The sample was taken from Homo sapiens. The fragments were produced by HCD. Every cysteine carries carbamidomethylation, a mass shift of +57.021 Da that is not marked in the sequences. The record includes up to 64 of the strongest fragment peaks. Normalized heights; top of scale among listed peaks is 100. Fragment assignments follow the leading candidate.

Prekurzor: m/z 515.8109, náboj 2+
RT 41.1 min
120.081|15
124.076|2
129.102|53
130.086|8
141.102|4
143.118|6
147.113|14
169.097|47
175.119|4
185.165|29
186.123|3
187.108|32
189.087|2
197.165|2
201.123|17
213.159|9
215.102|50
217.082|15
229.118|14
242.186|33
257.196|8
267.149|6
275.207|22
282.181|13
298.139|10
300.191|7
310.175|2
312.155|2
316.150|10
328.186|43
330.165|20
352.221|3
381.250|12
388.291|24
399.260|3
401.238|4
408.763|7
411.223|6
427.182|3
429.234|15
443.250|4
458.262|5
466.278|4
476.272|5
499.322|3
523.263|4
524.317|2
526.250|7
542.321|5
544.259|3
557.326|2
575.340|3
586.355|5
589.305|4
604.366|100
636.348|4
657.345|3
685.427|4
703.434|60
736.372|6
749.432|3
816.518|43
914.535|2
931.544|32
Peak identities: 147.113 = y(1) | 275.207 = y(2) | 388.291 = y(3) | 604.366 = y(5) | 703.434 = y(6) | 352.221 = y(6) 2+ | 816.518 = y(7) | 408.763 = y(7) 2+ | 931.544 = y(8) | 466.278 = y(8) 2+ | 215.102 = b(2) | 328.186 = b(3) | 129.102 = y(1)-H2O | 130.086 = y(1)-NH3 | 257.196 = y(2)-H2O | 499.322 = y(4)-H2O | 586.355 = y(5)-H2O | 685.427 = y(6)-H2O | 310.175 = b(3)-H2O | 187.108 = a(2) | 300.191 = a(3) | 185.165 = internal LV-CO | 189.087 = internal SE-CO | 201.123 = internal DL-CO | 213.159 = internal LV | 217.082 = internal SE | 229.118 = internal DL | 242.186 = internal LK | 298.139 = internal VSE-H2O | 312.155 = internal SEL-H2O | 316.150 = internal VSE | 330.165 = internal SEL | 429.234 = internal LVSE | 458.262 = internal SELK
Call: VDLVSELKK
Estimated confidence: 99%
Could also be: none close
PTMs: none
Molecular formula: C46H83N11O15
Precursor error: +0.2 ppm
Explained intensity: 79%
Taxon: Homo sapiens
Precursor neutral mass: 1029.607 Da